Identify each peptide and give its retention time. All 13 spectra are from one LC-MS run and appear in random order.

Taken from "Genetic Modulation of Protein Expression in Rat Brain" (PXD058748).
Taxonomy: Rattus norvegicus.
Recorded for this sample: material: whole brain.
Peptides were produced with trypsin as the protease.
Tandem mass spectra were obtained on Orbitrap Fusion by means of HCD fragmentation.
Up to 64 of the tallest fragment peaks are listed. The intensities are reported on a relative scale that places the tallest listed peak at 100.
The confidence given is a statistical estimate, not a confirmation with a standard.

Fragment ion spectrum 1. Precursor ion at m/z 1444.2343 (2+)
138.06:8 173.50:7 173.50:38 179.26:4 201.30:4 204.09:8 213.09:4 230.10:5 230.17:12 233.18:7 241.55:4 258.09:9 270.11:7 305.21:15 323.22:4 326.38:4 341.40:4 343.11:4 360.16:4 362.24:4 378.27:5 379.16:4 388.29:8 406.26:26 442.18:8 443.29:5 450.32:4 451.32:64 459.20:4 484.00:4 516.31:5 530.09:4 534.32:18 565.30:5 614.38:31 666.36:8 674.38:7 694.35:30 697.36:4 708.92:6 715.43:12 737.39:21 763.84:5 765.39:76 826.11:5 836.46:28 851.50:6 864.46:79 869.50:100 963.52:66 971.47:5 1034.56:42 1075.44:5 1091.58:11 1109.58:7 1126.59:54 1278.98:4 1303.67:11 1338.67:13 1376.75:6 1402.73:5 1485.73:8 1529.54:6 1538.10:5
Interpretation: [TMTpro]-TQC[Carbamidomethyl]AVVAGPDVFPDPC[Carbamidomethyl]PGTYK[TMTpro]
Assignment confidence: confident, 99%
Fragment matches:
138.06 8 none
173.50 7 none
173.50 38 none
179.26 4 none
201.30 4 none
204.09 8 none
213.09 4 int. PD
230.10 5 int. PC[Carbamidomethyl]-CO
230.17 12 none
233.18 7 none
241.55 4 none
258.09 9 int. PC[Carbamidomethyl]
270.11 7 int. GPD
305.21 15 tag ion
323.22 4 none
326.38 4 none
341.40 4 none
343.11 4 none
360.16 4 int. FPD
362.24 4 none
378.27 5 a1
379.16 4 none
388.29 8 none
406.26 26 b1
442.18 8 none
443.29 5 none
450.32 4 none
451.32 64 y1
459.20 4 int. QC[Carbamidomethyl]AV
484.00 4 none
516.31 5 b2-H2O
530.09 4 none
534.32 18 b2
565.30 5 none
614.38 31 y2
666.36 8 a3
674.38 7 none
694.35 30 b3
697.36 4 none
708.92 6 none
715.43 12 y3
737.39 21 a4
763.84 5 none
765.39 76 b4
826.11 5 none
836.46 28 a5
851.50 6 y5-H2O
864.46 79 b5
869.50 100 y5
963.52 66 b6
971.47 5 none
1034.56 42 b7
1075.44 5 none
1091.58 11 b8
1109.58 7 none
1126.59 54 y7
1278.98 4 none
1303.67 11 b10
1338.67 13 y9
1376.75 6 none
1402.73 5 b11
1485.73 8 y10
1529.54 6 none
1538.10 5 none
Elution time: 81.5 minutes

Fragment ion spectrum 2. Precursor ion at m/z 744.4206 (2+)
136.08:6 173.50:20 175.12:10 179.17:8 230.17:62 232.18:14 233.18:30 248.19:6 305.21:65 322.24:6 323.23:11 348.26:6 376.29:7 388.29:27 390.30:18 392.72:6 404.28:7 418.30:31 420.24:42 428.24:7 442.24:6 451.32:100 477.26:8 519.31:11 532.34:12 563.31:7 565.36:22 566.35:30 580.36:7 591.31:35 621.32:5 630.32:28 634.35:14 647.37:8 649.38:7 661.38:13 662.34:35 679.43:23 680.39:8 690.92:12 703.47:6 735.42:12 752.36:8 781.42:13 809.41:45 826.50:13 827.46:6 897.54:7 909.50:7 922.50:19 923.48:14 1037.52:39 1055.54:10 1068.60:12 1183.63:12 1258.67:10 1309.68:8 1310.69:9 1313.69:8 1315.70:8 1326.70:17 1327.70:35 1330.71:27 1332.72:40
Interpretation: [TMTpro]-DGNAFLDK[TMTpro]
Assignment confidence: confident, 99%
Fragment matches:
136.08 6 none
173.50 20 none
175.12 10 none
179.17 8 none
230.17 62 none
232.18 14 none
233.18 30 none
248.19 6 none
305.21 65 tag ion
322.24 6 none
323.23 11 none
348.26 6 none
376.29 7 none
388.29 27 none
390.30 18 none
392.72 6 none
404.28 7 none
418.30 31 none
420.24 42 b1
428.24 7 none
442.24 6 none
451.32 100 y1
477.26 8 b2
519.31 11 none
532.34 12 none
563.31 7 a3
565.36 22 none
566.35 30 y2
580.36 7 none
591.31 35 b3
621.32 5 none
630.32 28 none
634.35 14 a4
647.37 8 none
649.38 7 none
661.38 13 none
662.34 35 b4
679.43 23 y3
680.39 8 none
690.92 12 none
703.47 6 none
735.42 12 parent-H2O 2+
752.36 8 none
781.42 13 a5
809.41 45 b5
826.50 13 y4
827.46 6 none
897.54 7 y5
909.50 7 none
922.50 19 b6
923.48 14 none
1037.52 39 b7
1055.54 10 none
1068.60 12 y7
1183.63 12 none
1258.67 10 none
1309.68 8 none
1310.69 9 none
1313.69 8 none
1315.70 8 none
1326.70 17 none
1327.70 35 none
1330.71 27 none
1332.72 40 none
Elution time: 48.6 minutes

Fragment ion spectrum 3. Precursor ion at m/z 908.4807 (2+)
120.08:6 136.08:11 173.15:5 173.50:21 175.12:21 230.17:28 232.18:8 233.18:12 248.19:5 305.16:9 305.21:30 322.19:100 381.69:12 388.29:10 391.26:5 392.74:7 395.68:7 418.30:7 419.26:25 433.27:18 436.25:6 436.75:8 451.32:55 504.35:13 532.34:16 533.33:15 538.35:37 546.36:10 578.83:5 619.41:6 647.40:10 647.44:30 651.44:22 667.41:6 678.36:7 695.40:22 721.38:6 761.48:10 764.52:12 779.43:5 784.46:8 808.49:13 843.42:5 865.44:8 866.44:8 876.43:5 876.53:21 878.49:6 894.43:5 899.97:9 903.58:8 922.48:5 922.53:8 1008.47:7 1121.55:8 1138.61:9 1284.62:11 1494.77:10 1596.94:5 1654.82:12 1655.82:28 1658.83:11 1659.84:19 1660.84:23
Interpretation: [TMTpro]-NLYINSELQDFR
Assignment confidence: confident, 99%
Fragment matches:
120.08 6 Imm-F
136.08 11 Imm-Y
173.15 5 none
173.50 21 none
175.12 21 y1
230.17 28 none
232.18 8 none
233.18 12 none
248.19 5 none
305.16 9 y2-NH3
305.21 30 tag ion
322.19 100 y2
381.69 12 none
388.29 10 none
391.26 5 a1
392.74 7 none
395.68 7 none
418.30 7 none
419.26 25 b1
433.27 18 none
436.25 6 none
436.75 8 none
451.32 55 none
504.35 13 a2
532.34 16 b2
533.33 15 none
538.35 37 none
546.36 10 none
578.83 5 none
619.41 6 none
647.40 10 none
647.44 30 none
651.44 22 none
667.41 6 a3
678.36 7 y5
695.40 22 b3
721.38 6 none
761.48 10 none
764.52 12 none
779.43 5 none
784.46 8 none
808.49 13 b4
843.42 5 none
865.44 8 none
866.44 8 none
876.43 5 none
876.53 21 none
878.49 6 none
894.43 5 y7
899.97 9 parent-NH3 2+
903.58 8 none
922.48 5 none
922.53 8 b5
1008.47 7 y8
1121.55 8 y9
1138.61 9 b7
1284.62 11 y10
1494.77 10 b10
1596.94 5 none
1654.82 12 none
1655.82 28 none
1658.83 11 none
1659.84 19 none
1660.84 23 none
Elution time: 80.9 minutes

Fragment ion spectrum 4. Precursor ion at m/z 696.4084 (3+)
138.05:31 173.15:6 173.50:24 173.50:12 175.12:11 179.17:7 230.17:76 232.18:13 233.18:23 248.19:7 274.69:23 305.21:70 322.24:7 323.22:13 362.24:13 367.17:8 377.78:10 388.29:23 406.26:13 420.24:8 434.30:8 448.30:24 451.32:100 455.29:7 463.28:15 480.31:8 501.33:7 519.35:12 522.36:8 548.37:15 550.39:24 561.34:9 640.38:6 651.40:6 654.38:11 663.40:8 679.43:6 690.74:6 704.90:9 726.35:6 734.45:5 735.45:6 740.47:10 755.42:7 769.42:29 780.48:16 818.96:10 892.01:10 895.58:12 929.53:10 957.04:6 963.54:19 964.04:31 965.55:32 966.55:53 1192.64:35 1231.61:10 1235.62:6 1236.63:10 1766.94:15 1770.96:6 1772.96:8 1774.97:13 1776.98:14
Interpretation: [TMTpro]-GTK[TMTpro]PEGETEVK[TMTpro]
Assignment confidence: confident, 99%
Fragment matches:
138.05 31 none
173.15 6 none
173.50 24 none
173.50 12 none
175.12 11 none
179.17 7 none
230.17 76 none
232.18 13 none
233.18 23 none
248.19 7 none
274.69 23 none
305.21 70 tag ion
322.24 7 none
323.22 13 none
362.24 13 b1
367.17 8 none
377.78 10 none
388.29 23 none
406.26 13 none
420.24 8 none
434.30 8 none
448.30 24 b3 2+
451.32 100 y1
455.29 7 none
463.28 15 b2
480.31 8 none
501.33 7 none
519.35 12 none
522.36 8 none
548.37 15 none
550.39 24 y2
561.34 9 b5 2+
640.38 6 none
651.40 6 none
654.38 11 b7 2+
663.40 8 none
679.43 6 y3
690.74 6 parent-NH3 3+
704.90 9 b8 2+
726.35 6 none
734.45 5 none
735.45 6 none
740.47 10 none
755.42 7 none
769.42 29 b9 2+
780.48 16 y4
818.96 10 b10 2+
892.01 10 none
895.58 12 b3
929.53 10 none
957.04 6 none
963.54 19 none
964.04 31 none
965.55 32 none
966.55 53 y6
1192.64 35 y8
1231.61 10 none
1235.62 6 none
1236.63 10 none
1766.94 15 none
1770.96 6 none
1772.96 8 none
1774.97 13 none
1776.98 14 none
Elution time: 25.4 minutes

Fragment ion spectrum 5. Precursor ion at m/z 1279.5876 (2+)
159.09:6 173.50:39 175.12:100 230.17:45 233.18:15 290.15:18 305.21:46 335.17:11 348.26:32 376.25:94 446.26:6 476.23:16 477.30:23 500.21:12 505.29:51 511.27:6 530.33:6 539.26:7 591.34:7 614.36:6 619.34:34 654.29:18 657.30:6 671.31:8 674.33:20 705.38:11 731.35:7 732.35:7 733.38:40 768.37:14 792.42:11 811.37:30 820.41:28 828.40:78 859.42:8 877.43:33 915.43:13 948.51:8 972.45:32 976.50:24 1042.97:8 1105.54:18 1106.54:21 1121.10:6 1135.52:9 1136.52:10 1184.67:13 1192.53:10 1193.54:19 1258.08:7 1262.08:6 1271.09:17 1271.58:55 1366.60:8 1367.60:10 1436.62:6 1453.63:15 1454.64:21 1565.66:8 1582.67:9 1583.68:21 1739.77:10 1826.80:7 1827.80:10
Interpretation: [TMTpro]-AENNSGVESSSGYGSPGPTWDR
Assignment confidence: confident, 99%
Fragment matches:
159.09 6 Imm-W
173.50 39 none
175.12 100 y1
230.17 45 none
233.18 15 none
290.15 18 y2
305.21 46 tag ion
335.17 11 none
348.26 32 a1
376.25 94 b1
446.26 6 none
476.23 16 y3
477.30 23 a2
500.21 12 int. PTWD
505.29 51 b2
511.27 6 none
530.33 6 none
539.26 7 int. PGPTW
591.34 7 a3
614.36 6 none
619.34 34 b3
654.29 18 int. PGPTWD
657.30 6 y5-NH3
671.31 8 none
674.33 20 y5
705.38 11 a4
731.35 7 y6
732.35 7 none
733.38 40 b4
768.37 14 none
792.42 11 a5
811.37 30 y7-NH3
820.41 28 b5
828.40 78 y7
859.42 8 b6-H2O
877.43 33 b6
915.43 13 y8
948.51 8 a7
972.45 32 y9
976.50 24 b7
1042.97 8 none
1105.54 18 b8
1106.54 21 b8 13C
1121.10 6 none
1135.52 9 y10
1136.52 10 y10 13C
1184.67 13 none
1192.53 10 y11
1193.54 19 none
1258.08 7 none
1262.08 6 none
1271.09 17 parent-NH3 2+
1271.58 55 none
1366.60 8 y13
1367.60 10 y13 13C
1436.62 6 y14-NH3
1453.63 15 y14
1454.64 21 y14 13C
1565.66 8 y15-NH3
1582.67 9 y15
1583.68 21 none
1739.77 10 none
1826.80 7 none
1827.80 10 none
Elution time: 37.0 minutes

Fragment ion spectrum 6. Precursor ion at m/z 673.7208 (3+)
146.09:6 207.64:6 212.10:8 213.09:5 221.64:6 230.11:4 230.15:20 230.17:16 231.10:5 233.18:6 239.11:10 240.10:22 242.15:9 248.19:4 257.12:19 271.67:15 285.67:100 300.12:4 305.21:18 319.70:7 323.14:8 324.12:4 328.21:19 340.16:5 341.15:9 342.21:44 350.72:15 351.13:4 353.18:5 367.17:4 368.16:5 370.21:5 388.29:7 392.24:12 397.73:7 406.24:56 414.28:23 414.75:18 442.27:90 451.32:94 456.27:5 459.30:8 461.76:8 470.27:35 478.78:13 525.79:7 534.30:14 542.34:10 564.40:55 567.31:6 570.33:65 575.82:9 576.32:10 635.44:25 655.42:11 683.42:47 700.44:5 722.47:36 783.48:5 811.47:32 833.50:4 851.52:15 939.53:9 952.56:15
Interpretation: [TMTpro]-HQLQQQTESALK[TMTpro]
Assignment confidence: confident, 99%
Fragment matches:
146.09 6 none
207.64 6 none
212.10 8 int. QT-H2O
213.09 5 int. TE-H2O
221.64 6 b1 2+
230.11 4 int. QT
230.15 20 none
230.17 16 none
231.10 5 int. TE
233.18 6 none
239.11 10 none
240.10 22 none
242.15 9 int. QL
248.19 4 none
257.12 19 int. QQ
271.67 15 none
285.67 100 b2 2+
300.12 4 none
305.21 18 tag ion
319.70 7 none
323.14 8 none
324.12 4 none
328.21 19 none
340.16 5 none
341.15 9 none
342.21 44 b3 2+
350.72 15 none
351.13 4 none
353.18 5 none
367.17 4 none
368.16 5 none
370.21 5 int. QLQ
388.29 7 none
392.24 12 none
397.73 7 b4-NH3 2+
406.24 56 b4 2+
414.28 23 a1
414.75 18 none
442.27 90 b1
451.32 94 y1
456.27 5 none
459.30 8 none
461.76 8 b5-NH3 2+
470.27 35 b5 2+
478.78 13 none
525.79 7 b6-NH3 2+
534.30 14 b6 2+
542.34 10 a2
564.40 55 y2
567.31 6 none
570.33 65 b2
575.82 9 b7-H2O 2+
576.32 10 b7-H2O 2+ 13C
635.44 25 y3
655.42 11 a3
683.42 47 b3
700.44 5 none
722.47 36 y4
783.48 5 a4
811.47 32 b4
833.50 4 y5-H2O
851.52 15 y5
939.53 9 b5
952.56 15 y6
Elution time: 32.5 minutes

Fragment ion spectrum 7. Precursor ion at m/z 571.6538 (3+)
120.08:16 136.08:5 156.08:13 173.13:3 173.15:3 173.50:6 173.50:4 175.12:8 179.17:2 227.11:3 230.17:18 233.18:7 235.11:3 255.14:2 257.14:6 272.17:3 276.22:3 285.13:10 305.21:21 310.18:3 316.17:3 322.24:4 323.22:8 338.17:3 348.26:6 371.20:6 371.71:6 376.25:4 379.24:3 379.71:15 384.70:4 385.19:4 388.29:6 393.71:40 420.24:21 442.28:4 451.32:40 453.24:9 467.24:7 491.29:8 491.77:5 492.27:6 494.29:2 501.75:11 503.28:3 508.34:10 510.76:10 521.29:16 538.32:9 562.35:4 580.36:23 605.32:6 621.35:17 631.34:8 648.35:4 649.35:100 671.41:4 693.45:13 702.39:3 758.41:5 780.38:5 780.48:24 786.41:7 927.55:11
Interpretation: [TMTpro]-DTQHFSLEK[TMTpro]
Assignment confidence: confident, 99%
Fragment matches:
120.08 16 Imm-F
136.08 5 none
156.08 13 none
173.13 3 none
173.15 3 none
173.50 6 none
173.50 4 none
175.12 8 none
179.17 2 none
227.11 3 none
230.17 18 none
233.18 7 none
235.11 3 int. FS
255.14 2 none
257.14 6 int. HF-CO
272.17 3 none
276.22 3 none
285.13 10 int. HF
305.21 21 tag ion
310.18 3 none
316.17 3 none
322.24 4 none
323.22 8 none
338.17 3 none
348.26 6 none
371.20 6 none
371.71 6 none
376.25 4 none
379.24 3 none
379.71 15 none
384.70 4 b4-H2O 2+
385.19 4 b4-NH3 2+
388.29 6 none
393.71 40 b4 2+
420.24 21 b1
442.28 4 none
451.32 40 y1
453.24 9 none
467.24 7 b5 2+
491.29 8 none
491.77 5 none
492.27 6 none
494.29 2 none
501.75 11 b6-H2O 2+
503.28 3 b2-H2O
508.34 10 none
510.76 10 b6 2+
521.29 16 b2
538.32 9 none
562.35 4 y2-H2O
580.36 23 y2
605.32 6 none
621.35 17 a3
631.34 8 b3-H2O
648.35 4 none
649.35 100 b3
671.41 4 none
693.45 13 y3
702.39 3 none
758.41 5 a4
780.38 5 none
780.48 24 y4
786.41 7 b4
927.55 11 y5
Elution time: 41.1 minutes

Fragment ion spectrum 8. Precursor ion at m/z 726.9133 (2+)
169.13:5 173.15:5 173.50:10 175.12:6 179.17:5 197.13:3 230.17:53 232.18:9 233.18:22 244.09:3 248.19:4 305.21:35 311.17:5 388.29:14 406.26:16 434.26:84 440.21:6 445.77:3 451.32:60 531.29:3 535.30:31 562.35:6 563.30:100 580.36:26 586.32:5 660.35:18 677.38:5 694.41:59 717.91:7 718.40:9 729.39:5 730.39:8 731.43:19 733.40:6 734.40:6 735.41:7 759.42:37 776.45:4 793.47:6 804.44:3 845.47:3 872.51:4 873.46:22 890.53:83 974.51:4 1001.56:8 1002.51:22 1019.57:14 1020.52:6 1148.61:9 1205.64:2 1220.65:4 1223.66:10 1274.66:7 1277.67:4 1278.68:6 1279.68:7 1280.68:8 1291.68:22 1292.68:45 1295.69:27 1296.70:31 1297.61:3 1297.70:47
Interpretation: [TMTpro]-EEPVNEK[TMTpro]
Assignment confidence: confident, 99%
Fragment matches:
169.13 5 int. PV-CO
173.15 5 none
173.50 10 none
175.12 6 none
179.17 5 none
197.13 3 int. PV
230.17 53 none
232.18 9 none
233.18 22 none
244.09 3 int. NE
248.19 4 none
305.21 35 tag ion
311.17 5 int. PVN
388.29 14 none
406.26 16 a1
434.26 84 b1
440.21 6 int. EPVN
445.77 3 y5 2+
451.32 60 y1
531.29 3 none
535.30 31 a2
562.35 6 y2-H2O
563.30 100 b2
580.36 26 y2
586.32 5 none
660.35 18 b3
677.38 5 y3-NH3
694.41 59 y3
717.91 7 parent-H2O 2+
718.40 9 parent-NH3 2+
729.39 5 none
730.39 8 none
731.43 19 a4
733.40 6 none
734.40 6 none
735.41 7 none
759.42 37 b4
776.45 4 y4-NH3
793.47 6 y4
804.44 3 none
845.47 3 a5
872.51 4 y5-H2O
873.46 22 b5
890.53 83 y5
974.51 4 a6
1001.56 8 y6-H2O
1002.51 22 b6
1019.57 14 y6
1020.52 6 none
1148.61 9 none
1205.64 2 none
1220.65 4 none
1223.66 10 none
1274.66 7 none
1277.67 4 none
1278.68 6 none
1279.68 7 none
1280.68 8 none
1291.68 22 none
1292.68 45 none
1295.69 27 none
1296.70 31 none
1297.61 3 none
1297.70 47 none
Elution time: 21.4 minutes

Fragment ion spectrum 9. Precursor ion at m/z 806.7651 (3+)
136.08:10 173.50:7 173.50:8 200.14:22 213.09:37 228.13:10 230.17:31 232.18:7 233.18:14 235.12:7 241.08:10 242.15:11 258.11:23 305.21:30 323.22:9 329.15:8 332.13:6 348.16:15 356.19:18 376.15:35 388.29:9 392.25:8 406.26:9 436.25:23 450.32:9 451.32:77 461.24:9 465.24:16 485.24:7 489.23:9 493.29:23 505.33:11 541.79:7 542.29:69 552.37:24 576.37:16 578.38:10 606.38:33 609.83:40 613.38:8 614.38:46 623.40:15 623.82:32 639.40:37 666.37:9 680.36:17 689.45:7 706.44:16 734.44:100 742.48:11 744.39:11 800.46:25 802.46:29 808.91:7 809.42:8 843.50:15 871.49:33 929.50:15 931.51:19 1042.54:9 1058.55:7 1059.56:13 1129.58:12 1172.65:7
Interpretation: [TMTpro]-STLQHPDYLQEYSTK[TMTpro]
Assignment confidence: confident, 99%
Fragment matches:
136.08 10 Imm-Y
173.50 7 none
173.50 8 none
200.14 22 none
213.09 37 int. PD
228.13 10 none
230.17 31 none
232.18 7 none
233.18 14 none
235.12 7 int. HP
241.08 10 none
242.15 11 int. LQ
258.11 23 int. QE
305.21 30 tag ion
323.22 9 none
329.15 8 none
332.13 6 none
348.16 15 none
356.19 18 none
376.15 35 int. PDY
388.29 9 none
392.25 8 b1
406.26 9 none
436.25 23 b5 2+
450.32 9 none
451.32 77 y1
461.24 9 none
465.24 16 none
485.24 7 none
489.23 9 int. PDYL
493.29 23 b2
505.33 11 none
541.79 7 none
542.29 69 b7 2+
552.37 24 y2
576.37 16 none
578.38 10 a3
606.38 33 b3
609.83 40 none
613.38 8 none
614.38 46 none
623.40 15 none
623.82 32 b8 2+
639.40 37 y3
666.37 9 none
680.36 17 b9 2+
689.45 7 none
706.44 16 a4
734.44 100 b4
742.48 11 none
744.39 11 b10 2+
800.46 25 none
802.46 29 y4
808.91 7 b11 2+
809.42 8 b11 2+ 13C
843.50 15 a5
871.49 33 b5
929.50 15 none
931.51 19 y5
1042.54 9 y6-NH3
1058.55 7 none
1059.56 13 y6
1129.58 12 none
1172.65 7 y7
Elution time: 53.4 minutes

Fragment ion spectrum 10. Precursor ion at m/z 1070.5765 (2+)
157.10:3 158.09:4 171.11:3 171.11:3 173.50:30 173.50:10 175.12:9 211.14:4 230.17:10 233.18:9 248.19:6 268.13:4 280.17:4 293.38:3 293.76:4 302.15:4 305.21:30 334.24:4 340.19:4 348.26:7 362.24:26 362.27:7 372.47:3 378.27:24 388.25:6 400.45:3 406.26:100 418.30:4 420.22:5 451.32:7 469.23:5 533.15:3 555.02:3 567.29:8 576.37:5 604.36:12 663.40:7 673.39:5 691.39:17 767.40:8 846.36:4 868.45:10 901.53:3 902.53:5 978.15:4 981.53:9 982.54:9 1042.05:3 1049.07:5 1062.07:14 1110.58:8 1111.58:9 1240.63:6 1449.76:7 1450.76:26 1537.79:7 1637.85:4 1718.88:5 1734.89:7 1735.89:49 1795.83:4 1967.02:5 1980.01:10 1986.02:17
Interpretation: [TMTpro]-TPTSPLEELTSLFTSGR
Assignment confidence: confident, 99%
Fragment matches:
157.10 3 none
158.09 4 y1-NH3
171.11 3 none
171.11 3 none
173.50 30 none
173.50 10 none
175.12 9 y1
211.14 4 int. PL
230.17 10 none
233.18 9 none
248.19 6 none
268.13 4 none
280.17 4 none
293.38 3 none
293.76 4 none
302.15 4 y3-NH3
305.21 30 tag ion
334.24 4 none
340.19 4 int. PLE
348.26 7 none
362.24 26 none
362.27 7 none
372.47 3 none
378.27 24 a1
388.25 6 none
400.45 3 none
406.26 100 b1
418.30 4 none
420.22 5 y4
451.32 7 none
469.23 5 int. PLEE
533.15 3 none
555.02 3 none
567.29 8 y5
576.37 5 a3
604.36 12 b3
663.40 7 a4
673.39 5 b4-H2O
691.39 17 b4
767.40 8 y7
846.36 4 none
868.45 10 y8
901.53 3 b6
902.53 5 none
978.15 4 none
981.53 9 y9
982.54 9 y9 13C
1042.05 3 none
1049.07 5 none
1062.07 14 none
1110.58 8 y10
1111.58 9 y10 13C
1240.63 6 none
1449.76 7 y13
1450.76 26 none
1537.79 7 none
1637.85 4 y15
1718.88 5 none
1734.89 7 y16
1735.89 49 none
1795.83 4 none
1967.02 5 none
1980.01 10 none
1986.02 17 none
Elution time: 101.8 minutes

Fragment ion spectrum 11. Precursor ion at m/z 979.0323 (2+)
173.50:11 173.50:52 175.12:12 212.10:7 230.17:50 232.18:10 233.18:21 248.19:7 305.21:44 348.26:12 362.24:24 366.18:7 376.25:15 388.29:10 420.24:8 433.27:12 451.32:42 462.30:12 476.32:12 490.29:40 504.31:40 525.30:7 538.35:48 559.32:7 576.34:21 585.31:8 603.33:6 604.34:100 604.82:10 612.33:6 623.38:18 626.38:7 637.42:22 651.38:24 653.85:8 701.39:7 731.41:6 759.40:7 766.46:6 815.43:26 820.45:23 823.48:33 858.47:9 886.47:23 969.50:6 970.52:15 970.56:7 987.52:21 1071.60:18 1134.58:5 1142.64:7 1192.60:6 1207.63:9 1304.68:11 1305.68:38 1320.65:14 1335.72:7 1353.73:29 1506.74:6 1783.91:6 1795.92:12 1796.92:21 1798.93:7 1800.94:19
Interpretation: [TMTpro]-GQNPNATFGEVSK[TMTpro]
Assignment confidence: confident, 99%
Fragment matches:
173.50 11 none
173.50 52 none
175.12 12 none
212.10 7 int. NP
230.17 50 none
232.18 10 none
233.18 21 none
248.19 7 none
305.21 44 tag ion
348.26 12 none
362.24 24 b1
366.18 7 none
376.25 15 none
388.29 10 none
420.24 8 none
433.27 12 none
451.32 42 y1
462.30 12 a2
476.32 12 none
490.29 40 b2
504.31 40 none
525.30 7 none
538.35 48 y2
559.32 7 none
576.34 21 a3
585.31 8 none
603.33 6 none
604.34 100 b3
604.82 10 none
612.33 6 none
623.38 18 none
626.38 7 none
637.42 22 y3
651.38 24 none
653.85 8 none
701.39 7 b4
731.41 6 none
759.40 7 none
766.46 6 y4
815.43 26 b5
820.45 23 none
823.48 33 y5
858.47 9 a6
886.47 23 b6
969.50 6 b7-H2O
970.52 15 parent-NH3 2+
970.56 7 y6
987.52 21 b7
1071.60 18 y7
1134.58 5 b8
1142.64 7 y8
1192.60 6 none
1207.63 9 none
1304.68 11 none
1305.68 38 none
1320.65 14 b10
1335.72 7 y10-H2O
1353.73 29 y10
1506.74 6 b12
1783.91 6 none
1795.92 12 none
1796.92 21 none
1798.93 7 none
1800.94 19 none
Elution time: 41.7 minutes

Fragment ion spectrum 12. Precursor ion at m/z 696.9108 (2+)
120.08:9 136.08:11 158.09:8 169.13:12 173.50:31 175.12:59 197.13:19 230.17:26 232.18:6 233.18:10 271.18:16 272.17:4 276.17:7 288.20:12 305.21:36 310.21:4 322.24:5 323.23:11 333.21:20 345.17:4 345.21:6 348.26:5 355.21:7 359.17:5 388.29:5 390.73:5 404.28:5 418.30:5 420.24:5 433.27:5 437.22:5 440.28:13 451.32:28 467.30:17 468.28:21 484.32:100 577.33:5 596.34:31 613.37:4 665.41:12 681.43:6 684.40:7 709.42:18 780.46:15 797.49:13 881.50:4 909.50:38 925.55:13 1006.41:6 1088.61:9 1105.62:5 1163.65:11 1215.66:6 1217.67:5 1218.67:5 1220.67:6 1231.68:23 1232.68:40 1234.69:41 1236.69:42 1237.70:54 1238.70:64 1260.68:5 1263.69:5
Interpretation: [TMTpro]-YQLAEPVIR
Assignment confidence: confident, 99%
Fragment matches:
120.08 9 none
136.08 11 Imm-Y
158.09 8 y1-NH3
169.13 12 int. PV-CO
173.50 31 none
175.12 59 y1
197.13 19 int. PV
230.17 26 none
232.18 6 none
233.18 10 none
271.18 16 y2-NH3
272.17 4 none
276.17 7 none
288.20 12 y2
305.21 36 tag ion
310.21 4 int. PVI
322.24 5 none
323.23 11 none
333.21 20 none
345.17 4 none
345.21 6 none
348.26 5 none
355.21 7 none
359.17 5 none
388.29 5 none
390.73 5 y7-NH3 2+
404.28 5 none
418.30 5 none
420.24 5 none
433.27 5 none
437.22 5 none
440.28 13 a1
451.32 28 none
467.30 17 y4-NH3
468.28 21 b1
484.32 100 y4
577.33 5 none
596.34 31 b2
613.37 4 y5
665.41 12 none
681.43 6 a3
684.40 7 y6
709.42 18 b3
780.46 15 b4
797.49 13 y7
881.50 4 a5
909.50 38 b5
925.55 13 y8
1006.41 6 none
1088.61 9 none
1105.62 5 b7
1163.65 11 none
1215.66 6 none
1217.67 5 none
1218.67 5 none
1220.67 6 none
1231.68 23 none
1232.68 40 none
1234.69 41 none
1236.69 42 none
1237.70 54 none
1238.70 64 none
1260.68 5 none
1263.69 5 none
Elution time: 56.9 minutes

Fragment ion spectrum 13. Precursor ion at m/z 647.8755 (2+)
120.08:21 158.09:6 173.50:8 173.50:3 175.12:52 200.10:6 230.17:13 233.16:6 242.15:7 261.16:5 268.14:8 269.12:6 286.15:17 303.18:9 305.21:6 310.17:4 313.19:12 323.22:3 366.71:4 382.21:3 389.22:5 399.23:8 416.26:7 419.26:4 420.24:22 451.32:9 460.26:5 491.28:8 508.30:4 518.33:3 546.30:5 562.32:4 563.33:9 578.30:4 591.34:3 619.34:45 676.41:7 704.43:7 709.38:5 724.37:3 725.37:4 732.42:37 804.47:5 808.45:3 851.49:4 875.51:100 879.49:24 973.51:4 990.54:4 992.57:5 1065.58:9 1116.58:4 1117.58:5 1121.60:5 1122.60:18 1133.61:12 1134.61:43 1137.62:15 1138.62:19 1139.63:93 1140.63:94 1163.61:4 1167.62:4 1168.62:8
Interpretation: [TMTpro]-DAQLFIQR
Assignment confidence: confident, 99%
Fragment matches:
120.08 21 Imm-F
158.09 6 y1-NH3
173.50 8 none
173.50 3 none
175.12 52 y1
200.10 6 int. AQ
230.17 13 none
233.16 6 int. LF-CO
242.15 7 int. QL
261.16 5 int. LF
268.14 8 none
269.12 6 none
286.15 17 y2-NH3
303.18 9 y2
305.21 6 tag ion
310.17 4 none
313.19 12 int. AQL
323.22 3 none
366.71 4 none
382.21 3 none
389.22 5 int. QLF
399.23 8 y3-NH3
416.26 7 y3
419.26 4 none
420.24 22 b1
451.32 9 none
460.26 5 int. AQLF
491.28 8 b2
508.30 4 none
518.33 3 none
546.30 5 y4-NH3
562.32 4 none
563.33 9 y4
578.30 4 none
591.34 3 a3
619.34 45 b3
676.41 7 y5
704.43 7 a4
709.38 5 none
724.37 3 none
725.37 4 none
732.42 37 b4
804.47 5 y6
808.45 3 none
851.49 4 a5
875.51 100 y7
879.49 24 b5
973.51 4 none
990.54 4 none
992.57 5 b6
1065.58 9 none
1116.58 4 none
1117.58 5 none
1121.60 5 none
1122.60 18 none
1133.61 12 none
1134.61 43 none
1137.62 15 none
1138.62 19 none
1139.63 93 none
1140.63 94 none
1163.61 4 none
1167.62 4 none
1168.62 8 none
Elution time: 48.2 minutes